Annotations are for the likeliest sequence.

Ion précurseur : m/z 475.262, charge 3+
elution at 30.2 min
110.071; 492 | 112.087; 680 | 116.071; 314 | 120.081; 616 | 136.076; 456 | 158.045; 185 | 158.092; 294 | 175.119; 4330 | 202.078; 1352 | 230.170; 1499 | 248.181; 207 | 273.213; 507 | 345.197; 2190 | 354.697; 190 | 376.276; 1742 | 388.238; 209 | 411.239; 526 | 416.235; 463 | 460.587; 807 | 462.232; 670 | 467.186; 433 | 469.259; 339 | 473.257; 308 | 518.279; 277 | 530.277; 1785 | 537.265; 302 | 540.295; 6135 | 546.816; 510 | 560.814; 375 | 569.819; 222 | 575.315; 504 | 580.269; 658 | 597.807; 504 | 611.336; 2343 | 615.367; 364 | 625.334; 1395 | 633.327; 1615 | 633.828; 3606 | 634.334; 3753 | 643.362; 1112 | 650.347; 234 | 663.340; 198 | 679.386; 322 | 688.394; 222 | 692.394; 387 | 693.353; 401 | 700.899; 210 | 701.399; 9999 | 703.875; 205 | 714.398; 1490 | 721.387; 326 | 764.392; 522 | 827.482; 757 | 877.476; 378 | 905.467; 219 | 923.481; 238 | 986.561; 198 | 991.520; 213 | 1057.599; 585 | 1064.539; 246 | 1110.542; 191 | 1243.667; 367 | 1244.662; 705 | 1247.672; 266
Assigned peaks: {"175.119": "y1 +R", "540.295": "y11 2+", "345.197": "b1 +(tmt)-D", "416.235": "b2 +A", "473.257": "b3 +G", "530.277": "b4 +G", "643.362": "b5 +L", "714.398": "b6 +A", "827.482": "b7 +I", "158.092": "y1-NH3", "467.186": "y4-NH3", "580.269": "y5-NH3", "693.353": "y6-NH3", "764.392": "y7-NH3", "877.476": "y8-NH3", "991.520": "y10-NH3", "388.238": "a2", "615.367": "a5", "469.259": "p-H2O 3+", "112.087": "R-NH3 immonium", "230.170": "whole tag"}
Plausible peptides:
1. (tmt)-DAGGLAIIGTER with a sodium ion in place of a proton (+21.982 Da) (unlocalised) 0.90
From protein: Protein translocase subunit SecA (secA, A0A1Z3W5Y9)
Protein positions: 703-714
Precursor neutral mass: 1422.764 Da

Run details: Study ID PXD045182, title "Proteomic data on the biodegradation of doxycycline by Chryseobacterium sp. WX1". Organism(s): Chryseobacterium sp. P567. Sample conditions: strain: WX1; material: cells; time: 24 h; medium: doxycycline degradation medium. Proteolytic enzyme: trypsin. Note that the data were acquired on Orbitrap Exploris 480 with HCD fragmentation.